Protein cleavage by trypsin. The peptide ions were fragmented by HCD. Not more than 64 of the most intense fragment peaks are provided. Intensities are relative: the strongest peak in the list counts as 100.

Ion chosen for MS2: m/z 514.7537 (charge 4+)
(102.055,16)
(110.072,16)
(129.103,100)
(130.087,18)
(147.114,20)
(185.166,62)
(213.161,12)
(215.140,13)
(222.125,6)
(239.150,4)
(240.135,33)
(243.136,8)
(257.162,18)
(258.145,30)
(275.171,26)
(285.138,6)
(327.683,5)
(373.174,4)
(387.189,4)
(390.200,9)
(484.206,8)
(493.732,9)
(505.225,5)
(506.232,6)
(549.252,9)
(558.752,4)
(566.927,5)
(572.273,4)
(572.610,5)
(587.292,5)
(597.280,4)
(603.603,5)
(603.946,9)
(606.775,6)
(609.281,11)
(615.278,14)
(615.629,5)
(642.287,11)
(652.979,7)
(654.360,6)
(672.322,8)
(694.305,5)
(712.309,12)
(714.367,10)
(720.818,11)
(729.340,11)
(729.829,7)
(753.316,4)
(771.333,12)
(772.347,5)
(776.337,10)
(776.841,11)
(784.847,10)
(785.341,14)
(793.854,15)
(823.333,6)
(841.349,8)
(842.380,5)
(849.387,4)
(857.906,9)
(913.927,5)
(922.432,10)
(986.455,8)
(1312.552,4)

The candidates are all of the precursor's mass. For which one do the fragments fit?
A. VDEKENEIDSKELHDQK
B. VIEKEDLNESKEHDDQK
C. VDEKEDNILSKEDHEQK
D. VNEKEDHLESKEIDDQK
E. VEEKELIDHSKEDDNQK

Pick B, VIEKEDLNESKEHDDQK. b and y ions matched in the spectrum: 4 for A, 17 for B, 5 for C, 5 for D and 3 for E.

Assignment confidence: 99%
Assigned peaks: 102.055 = E immonium, 110.072 = H immonium, 129.103 = y_1-H2O, 130.087 = y_1-NH3, 147.114 = y_1, 185.166 = a_2, 213.161 = b_2, 215.140 = internal IE-CO, 243.136 = internal IE, 257.162 = y_2-H2O, 258.145 = y_2-NH3, 275.171 = y_2, 373.174 = y_3-NH3, 387.189 = internal EKE, 390.200 = y_3, 493.732 = y_8²⁺, 505.225 = y_4, 549.252 = y_9-H2O²⁺, 572.273 = y_14³⁺, 572.610 = y_14³⁺ iso1, 615.278 = y_10²⁺, 642.287 = y_5, 652.979 = y_16³⁺, 714.367 = b_6, 720.818 = y_12-NH3²⁺, 729.340 = y_12²⁺, 753.316 = y_6-H2O, 771.333 = y_6, 784.847 = y_13-H2O²⁺, 785.341 = y_13-NH3²⁺, 793.854 = y_13²⁺, 849.387 = y_14-NH3²⁺, 857.906 = y_14²⁺, 922.432 = y_15²⁺, 986.455 = y_8